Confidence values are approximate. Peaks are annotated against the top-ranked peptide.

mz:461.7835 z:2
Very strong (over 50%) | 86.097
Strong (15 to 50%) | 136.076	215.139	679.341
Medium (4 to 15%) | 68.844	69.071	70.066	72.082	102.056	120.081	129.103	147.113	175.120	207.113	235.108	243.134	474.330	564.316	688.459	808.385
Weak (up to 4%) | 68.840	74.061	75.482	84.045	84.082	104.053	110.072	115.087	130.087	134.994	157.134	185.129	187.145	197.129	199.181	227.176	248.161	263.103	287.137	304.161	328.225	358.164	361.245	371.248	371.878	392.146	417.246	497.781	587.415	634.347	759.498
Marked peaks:
y1+ +K: 147.11
y2+ +T: 248.16
y3+ +L: 361.25
y4+ +I: 474.33
y5+ +I: 587.42
y6+ +T: 688.46
y7+ +A: 759.50
b2+ +YA: 235.11
y1-H2O+: 129.10
y1-NH3+: 130.09
y7-H2O++: 371.25
a2+: 207.11
int(TI-CO): 187.15
int(TI-H2O): 197.13
int(II-CO): 199.18
int(TI): 215.14
int(II): 227.18
int(TII): 328.23
imm. T: 74.06
imm. K-NH3: 84.08
imm. L/I: 86.10
imm. Y: 136.08
Proposed sequence: YATIILTK (prob. 98%)
Mods: none
Molecular formula: C44H75N9O12
Calculated mass: 921.5535 Da
Precursor mass error: -1.2 ppm
Share of listed intensity explained: 64%
Bonds covered: 7 of 7
Cleavage: one end was not made by the enzyme
Order not fixed by the main ion series: none

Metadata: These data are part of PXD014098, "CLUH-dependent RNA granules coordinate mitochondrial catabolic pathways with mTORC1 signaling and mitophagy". The sample originates from Mus musculus. Proteins extracted in 4% SDS, acetone precipitated, reduced/alkylated, LysC/trypsin digested, SDB-RPS StageTip desalted; Easy nLC 1000 with 50 cm C18 column, 240 min gradient, Q Exactive Plus DDA top10 HCD; MaxQuant LFQ. Recorded for this sample: material: primary hepatocytes; genotype: liver-specific Cluh knockout. The protease here was trypsin. The fragments were produced by HCD.